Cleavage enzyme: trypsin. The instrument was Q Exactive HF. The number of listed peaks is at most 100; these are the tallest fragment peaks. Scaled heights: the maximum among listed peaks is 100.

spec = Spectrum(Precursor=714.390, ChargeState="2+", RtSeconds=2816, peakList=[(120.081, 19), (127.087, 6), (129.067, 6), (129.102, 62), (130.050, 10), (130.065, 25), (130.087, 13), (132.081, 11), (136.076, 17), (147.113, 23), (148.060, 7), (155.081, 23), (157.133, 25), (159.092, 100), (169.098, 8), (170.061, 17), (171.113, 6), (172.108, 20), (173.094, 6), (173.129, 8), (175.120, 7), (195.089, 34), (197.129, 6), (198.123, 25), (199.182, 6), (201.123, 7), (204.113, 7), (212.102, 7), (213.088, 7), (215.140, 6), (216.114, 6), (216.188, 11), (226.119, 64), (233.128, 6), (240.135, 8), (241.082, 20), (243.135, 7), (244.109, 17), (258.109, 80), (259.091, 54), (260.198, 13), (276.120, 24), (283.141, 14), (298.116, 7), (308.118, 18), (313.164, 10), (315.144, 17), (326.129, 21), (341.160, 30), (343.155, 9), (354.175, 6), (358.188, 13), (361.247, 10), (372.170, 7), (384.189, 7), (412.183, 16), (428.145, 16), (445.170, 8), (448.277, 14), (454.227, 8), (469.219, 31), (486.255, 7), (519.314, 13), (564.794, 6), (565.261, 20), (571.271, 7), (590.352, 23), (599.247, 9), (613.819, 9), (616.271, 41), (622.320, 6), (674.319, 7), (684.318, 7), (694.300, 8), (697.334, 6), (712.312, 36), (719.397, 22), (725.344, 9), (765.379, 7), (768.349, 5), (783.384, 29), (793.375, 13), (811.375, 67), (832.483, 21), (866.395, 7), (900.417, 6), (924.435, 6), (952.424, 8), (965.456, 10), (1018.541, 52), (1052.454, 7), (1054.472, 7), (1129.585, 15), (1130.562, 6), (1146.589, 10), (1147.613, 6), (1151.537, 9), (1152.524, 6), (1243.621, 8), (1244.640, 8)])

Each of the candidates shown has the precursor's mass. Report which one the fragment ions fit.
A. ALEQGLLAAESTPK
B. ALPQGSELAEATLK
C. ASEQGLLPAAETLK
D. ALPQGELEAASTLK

D (ALPQGELEAASTLK). b and y ions that find a matching peak: 2 for A, 6 for B, 3 for C and 10 for D.

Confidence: 99%
Annotation:
* 129.102 = y1-H2O
* 1018.541 = y10
* 157.133 = a2
* 590.352 = y6
* 147.113 = y1
* 719.397 = y7
* 832.483 = y8
* 1129.585 = y11-NH3
* 448.277 = y4
* 130.087 = y1-NH3
* 260.198 = y2
* 519.314 = y5
* 361.247 = y3
* 1146.589 = y11
* 613.819 = y12-NH3 2+
* 564.794 = y11-H2O 2+